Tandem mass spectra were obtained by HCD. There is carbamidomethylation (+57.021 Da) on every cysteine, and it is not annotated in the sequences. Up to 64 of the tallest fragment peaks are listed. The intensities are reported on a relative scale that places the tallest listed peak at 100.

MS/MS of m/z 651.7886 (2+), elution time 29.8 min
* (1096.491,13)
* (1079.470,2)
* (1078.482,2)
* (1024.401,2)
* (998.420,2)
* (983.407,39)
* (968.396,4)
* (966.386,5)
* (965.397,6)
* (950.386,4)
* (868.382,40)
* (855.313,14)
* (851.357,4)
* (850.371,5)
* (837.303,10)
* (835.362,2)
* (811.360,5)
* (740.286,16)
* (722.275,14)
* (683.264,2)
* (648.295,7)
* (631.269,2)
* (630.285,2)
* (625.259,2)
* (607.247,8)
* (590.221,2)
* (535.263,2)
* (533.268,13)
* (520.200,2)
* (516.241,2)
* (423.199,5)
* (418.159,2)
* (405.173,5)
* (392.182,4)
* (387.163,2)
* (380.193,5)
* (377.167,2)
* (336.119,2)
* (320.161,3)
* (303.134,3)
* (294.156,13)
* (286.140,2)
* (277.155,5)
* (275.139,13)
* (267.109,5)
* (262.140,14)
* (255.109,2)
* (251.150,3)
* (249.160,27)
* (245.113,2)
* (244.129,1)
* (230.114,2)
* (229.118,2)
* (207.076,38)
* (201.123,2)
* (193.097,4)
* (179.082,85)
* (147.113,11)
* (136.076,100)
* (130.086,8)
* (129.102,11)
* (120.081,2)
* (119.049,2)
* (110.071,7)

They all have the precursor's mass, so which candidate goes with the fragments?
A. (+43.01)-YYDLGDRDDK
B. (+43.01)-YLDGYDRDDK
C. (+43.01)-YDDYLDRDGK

Answer: B, (+43.01)-YLDGYDRDDK.

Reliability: secure
Fragment annotation: 147.113 y1; 262.140 y2; 377.167 y3; 533.268 y4; 648.295 y5; 811.360 y6; 868.382 y7; 983.407 y8; 1096.491 y9; 207.076 b1; 320.161 b2; 129.102 y1-H2O; 130.086 y1-NH3; 244.129 y2-H2O; 245.113 y2-NH3; 516.241 y4-NH3; 630.285 y5-H2O; 631.269 y5-NH3; 850.371 y7-H2O; 851.357 y7-NH3; 965.397 y8-H2O; 966.386 y8-NH3; 1078.482 y9-H2O; 1079.470 y9-NH3; 1024.401 b8-NH3; 179.082 a1; 201.123 internal LD-CO; 229.118 internal LD; 286.140 internal LDG; 336.119 internal DGY; 387.163 internal DRD; 136.076 immonium Y